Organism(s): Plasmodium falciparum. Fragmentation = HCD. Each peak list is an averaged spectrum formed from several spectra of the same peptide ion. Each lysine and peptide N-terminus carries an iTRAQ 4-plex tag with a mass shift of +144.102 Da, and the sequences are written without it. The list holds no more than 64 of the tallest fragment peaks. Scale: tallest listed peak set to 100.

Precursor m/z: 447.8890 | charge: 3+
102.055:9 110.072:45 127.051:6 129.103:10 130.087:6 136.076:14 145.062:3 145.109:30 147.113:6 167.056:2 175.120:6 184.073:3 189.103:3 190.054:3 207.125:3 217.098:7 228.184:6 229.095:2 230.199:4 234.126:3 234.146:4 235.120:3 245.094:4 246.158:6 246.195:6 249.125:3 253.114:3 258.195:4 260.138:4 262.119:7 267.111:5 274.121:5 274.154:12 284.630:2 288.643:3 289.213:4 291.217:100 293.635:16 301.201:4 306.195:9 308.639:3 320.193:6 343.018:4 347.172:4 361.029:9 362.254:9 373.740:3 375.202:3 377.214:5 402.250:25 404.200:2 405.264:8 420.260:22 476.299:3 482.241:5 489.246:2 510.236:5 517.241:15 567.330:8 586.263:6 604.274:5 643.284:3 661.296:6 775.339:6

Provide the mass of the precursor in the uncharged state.
The value is 1340.645 Da, the product of (m/z − 1.00728) and 3.

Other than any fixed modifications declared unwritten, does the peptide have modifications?
No, none.

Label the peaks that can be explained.
* 102.06 = Imm-E
* 127.05 = int. SG-H2O
* 145.06 = int. SG
* 145.11 = cleaved tag
* 234.13 = int. NF-CO
* 246.16 = a1
* 262.12 = int. NF
* 274.15 = b1
* 291.22 = y1
* 375.20 = a2
* 402.25 = y2-H2O
* 420.26 = y2
* 489.25 = a3
* 517.24 = b3
* 567.33 = y3
* 586.26 = b4-H2O
* 604.27 = b4
* 643.28 = b5-H2O
* 661.30 = b5
* 775.34 = b6

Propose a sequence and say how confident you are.
EENSGNFEK, probability 0.99

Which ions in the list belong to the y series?
y1, y2 and y3.